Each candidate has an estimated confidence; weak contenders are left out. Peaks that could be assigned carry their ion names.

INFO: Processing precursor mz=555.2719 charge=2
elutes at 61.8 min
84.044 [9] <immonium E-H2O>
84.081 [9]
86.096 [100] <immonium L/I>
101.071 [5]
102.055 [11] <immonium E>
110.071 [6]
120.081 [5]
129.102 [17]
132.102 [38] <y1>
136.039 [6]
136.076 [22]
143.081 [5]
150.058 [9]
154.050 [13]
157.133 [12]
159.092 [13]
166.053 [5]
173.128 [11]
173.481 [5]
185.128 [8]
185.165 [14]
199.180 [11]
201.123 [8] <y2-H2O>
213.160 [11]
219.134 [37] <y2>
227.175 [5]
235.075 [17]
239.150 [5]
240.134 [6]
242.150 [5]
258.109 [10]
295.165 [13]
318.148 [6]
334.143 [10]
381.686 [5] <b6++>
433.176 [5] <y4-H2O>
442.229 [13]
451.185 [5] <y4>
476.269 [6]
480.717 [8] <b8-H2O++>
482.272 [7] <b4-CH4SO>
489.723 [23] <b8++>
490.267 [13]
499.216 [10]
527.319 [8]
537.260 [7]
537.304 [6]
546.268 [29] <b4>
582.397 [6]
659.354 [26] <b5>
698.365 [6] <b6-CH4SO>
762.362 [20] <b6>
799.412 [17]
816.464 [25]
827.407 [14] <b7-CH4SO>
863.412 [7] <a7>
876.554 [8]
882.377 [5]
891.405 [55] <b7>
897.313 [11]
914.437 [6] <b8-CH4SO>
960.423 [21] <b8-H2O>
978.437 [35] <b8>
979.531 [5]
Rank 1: RLM[+15.9949]EICESL
P(correct): 99%
Modified residues: oxidation on M3
Molecular formula: C45H80N12O16S2
Explained intensity: 54%
Cleavages seen: 5 of 8
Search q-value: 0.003
Source protein: Centromere protein F (CENPF, P49454)
Organism: Homo sapiens
Order taken from the database: R1-E4
Looks chimeric with: SM[+15.9949]VIQKIYL, charge 2, m/z 555.82; its peaks: b2 235.075, y2 295.165, b3 334.143, b7 816.464, y7 876.554, b8 979.531

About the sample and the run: The sample was sourced from Homo sapiens. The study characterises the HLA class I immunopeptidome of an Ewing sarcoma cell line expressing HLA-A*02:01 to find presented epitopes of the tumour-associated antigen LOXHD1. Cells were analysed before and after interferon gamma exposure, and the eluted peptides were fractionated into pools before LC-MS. The sample: run type: fraction series; strain: SK-N-MC expressing HLA-A*02:01; material: cells; health: Ewing sarcoma; treatment: interferon gamma; dose: 100 IU/mL; time: 24 h; extract: HLA class I peptides (bb7.2 immunoprecipitation); fraction: 6. Measurement was carried out with no protease digestion. Spectra from Orbitrap Fusion, fragmentation method HCD.